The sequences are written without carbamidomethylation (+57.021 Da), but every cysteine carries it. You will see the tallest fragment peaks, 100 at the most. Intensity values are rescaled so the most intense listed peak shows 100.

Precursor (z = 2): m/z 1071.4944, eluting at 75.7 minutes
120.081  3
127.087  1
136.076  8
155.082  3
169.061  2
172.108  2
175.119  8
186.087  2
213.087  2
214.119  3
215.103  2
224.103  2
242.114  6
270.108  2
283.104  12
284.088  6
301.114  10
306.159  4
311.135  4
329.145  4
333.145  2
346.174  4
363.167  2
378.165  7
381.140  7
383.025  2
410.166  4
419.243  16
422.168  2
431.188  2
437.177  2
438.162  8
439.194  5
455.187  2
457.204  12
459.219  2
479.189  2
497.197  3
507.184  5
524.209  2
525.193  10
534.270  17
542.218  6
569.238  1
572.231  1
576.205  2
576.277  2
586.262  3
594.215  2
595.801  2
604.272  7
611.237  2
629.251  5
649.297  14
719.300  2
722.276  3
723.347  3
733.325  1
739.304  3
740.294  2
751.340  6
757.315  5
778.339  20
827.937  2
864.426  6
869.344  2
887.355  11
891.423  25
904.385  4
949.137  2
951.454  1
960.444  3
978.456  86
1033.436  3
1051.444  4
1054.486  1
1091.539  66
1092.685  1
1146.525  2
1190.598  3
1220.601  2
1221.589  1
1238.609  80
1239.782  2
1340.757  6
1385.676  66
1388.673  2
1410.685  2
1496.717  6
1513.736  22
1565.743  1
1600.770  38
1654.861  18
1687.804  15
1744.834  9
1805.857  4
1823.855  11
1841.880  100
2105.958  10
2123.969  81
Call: QGDPGSSQFFLSLEDDLMR (firm, 99%)
Calculated monoisotopic mass: 2140.9735 Da
Matched intensity: 76%
Bond coverage: 17 of 18
Neutral mass: 2140.974 Da
Order not shown by the fragments: Q1-G2
Annotated peaks: {"120.081": "imm. F", "127.087": "internal PG-CO", "155.082": "internal PG", "169.061": "b2-NH3", "175.119": "y1", "186.087": "b2", "213.087": "internal DP", "224.103": "internal PGS-H2O", "242.114": "internal PGS", "270.108": "internal GDP", "283.104": "b3-H2O", "284.088": "b3-NH3", "301.114": "b3", "306.159": "y2", "329.145": "internal PGSS", "363.167": "internal SQF", "381.140": "b4-NH3", "419.243": "y3", "437.177": "b5-H2O", "438.162": "b5-NH3", "455.187": "b5", "457.204": "internal PGSSQ", "524.209": "b6-H2O", "525.193": "b6-NH3", "534.270": "y4", "542.218": "b6", "604.272": "internal PGSSQF", "611.237": "b7-H2O", "629.251": "b7", "649.297": "y5", "739.304": "b8-H2O", "757.315": "b8", "778.339": "y6", "887.355": "b9-NH3", "891.423": "y7", "904.385": "b9", "960.444": "y8-H2O", "978.456": "y8", "1033.436": "b10-H2O", "1051.444": "b10", "1091.539": "y9", "1146.525": "b11-H2O", "1220.601": "y10-H2O", "1221.589": "y10-NH3", "1238.609": "y10", "1385.676": "y11", "1496.717": "y12-NH3", "1513.736": "y12", "1600.770": "y13", "1687.804": "y14", "1744.834": "y15", "1823.855": "y16-H2O", "1841.880": "y16"}

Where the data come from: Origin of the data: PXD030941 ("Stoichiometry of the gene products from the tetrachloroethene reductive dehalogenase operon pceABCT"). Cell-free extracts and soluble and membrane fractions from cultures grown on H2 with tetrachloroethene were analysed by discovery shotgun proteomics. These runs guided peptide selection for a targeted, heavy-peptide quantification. Proteolytic enzyme: trypsin. What were the spectra measured on? Orbitrap Exploris 480.